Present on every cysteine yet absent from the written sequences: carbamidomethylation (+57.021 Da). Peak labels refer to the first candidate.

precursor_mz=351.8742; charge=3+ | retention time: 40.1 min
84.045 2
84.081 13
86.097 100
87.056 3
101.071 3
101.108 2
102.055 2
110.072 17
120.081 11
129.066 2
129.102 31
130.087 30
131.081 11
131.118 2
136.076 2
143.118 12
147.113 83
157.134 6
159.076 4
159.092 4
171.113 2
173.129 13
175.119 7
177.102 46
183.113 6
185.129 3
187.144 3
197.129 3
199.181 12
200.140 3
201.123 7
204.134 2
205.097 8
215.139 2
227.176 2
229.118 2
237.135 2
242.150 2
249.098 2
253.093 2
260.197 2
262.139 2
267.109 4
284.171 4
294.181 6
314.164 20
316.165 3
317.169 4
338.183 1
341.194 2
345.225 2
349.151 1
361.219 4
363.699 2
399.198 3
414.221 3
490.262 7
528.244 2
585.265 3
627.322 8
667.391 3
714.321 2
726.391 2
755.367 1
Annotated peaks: y1+ (175.119), y3+ (361.219), y4+ (490.262), y5+ (627.322), y5++ (314.164), y6+ (726.391), y6++ (363.699), y7++ (414.221), b2+ (227.176), a2+ (199.181), int TVH (338.183), imm. E-H2O (84.045), imm. L/I (86.097), imm. E (102.055), imm. H (110.072)
ID: IITVHESVR
ID confidence: very high, 99%
Not ruled out: n/a
Modified residues: none; Elemental formula: C46H80N14O14; Theoretical neutral mass: 1052.5978 Da; Precursor error: +2.8 ppm; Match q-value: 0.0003; From protein: Threonine--tRNA ligase, cytoplasmic (tars-1, P52709); Location: 622-630; Species: Caenorhabditis elegans; Neutral mass: 1052.601 Da; Order taken from the database: S7-V8

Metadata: The study's record names Caenorhabditis elegans and Homo sapiens. Protease for the digest: trypsin. Which instrument and fragmentation? Q Exactive HF and HCD.